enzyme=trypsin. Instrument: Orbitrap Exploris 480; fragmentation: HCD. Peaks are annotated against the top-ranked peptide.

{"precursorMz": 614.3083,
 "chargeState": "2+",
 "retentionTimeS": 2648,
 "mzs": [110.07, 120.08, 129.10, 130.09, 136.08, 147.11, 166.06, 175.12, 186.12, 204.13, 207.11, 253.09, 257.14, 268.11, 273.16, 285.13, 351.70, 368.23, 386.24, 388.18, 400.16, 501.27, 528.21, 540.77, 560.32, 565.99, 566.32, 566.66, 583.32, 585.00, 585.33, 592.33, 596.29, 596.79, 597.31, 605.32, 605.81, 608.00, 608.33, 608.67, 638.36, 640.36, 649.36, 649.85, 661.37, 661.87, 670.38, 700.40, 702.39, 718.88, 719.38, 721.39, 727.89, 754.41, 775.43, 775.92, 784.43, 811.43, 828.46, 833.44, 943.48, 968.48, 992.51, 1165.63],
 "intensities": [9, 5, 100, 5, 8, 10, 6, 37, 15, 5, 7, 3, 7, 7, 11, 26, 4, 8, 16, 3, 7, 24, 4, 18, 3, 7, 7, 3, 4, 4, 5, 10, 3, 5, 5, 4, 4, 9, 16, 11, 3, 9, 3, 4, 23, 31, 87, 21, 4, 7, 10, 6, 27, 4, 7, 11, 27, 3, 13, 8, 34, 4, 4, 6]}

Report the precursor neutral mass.
The neutral mass is 1226.602 Da, from (m/z − 1.00728) × 2.

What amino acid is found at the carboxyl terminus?
Arginine (R).

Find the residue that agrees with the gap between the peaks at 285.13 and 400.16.
It works out to 115.03, which fits aspartate (D) (residue mass 115.03).

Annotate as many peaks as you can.
  175.12 y1
  700.40 y6
  828.46 y7
  943.48 y8
  540.77 y9^2+
  285.13 b2
  400.16 b3
  811.43 y7-NH3
  257.14 a2
  110.07 immonium H
  120.08 immonium F

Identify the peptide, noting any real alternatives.
FHDQPVSIER [very high]

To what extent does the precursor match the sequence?
Theory gives m/z 614.3095; the error is then -1.9 ppm.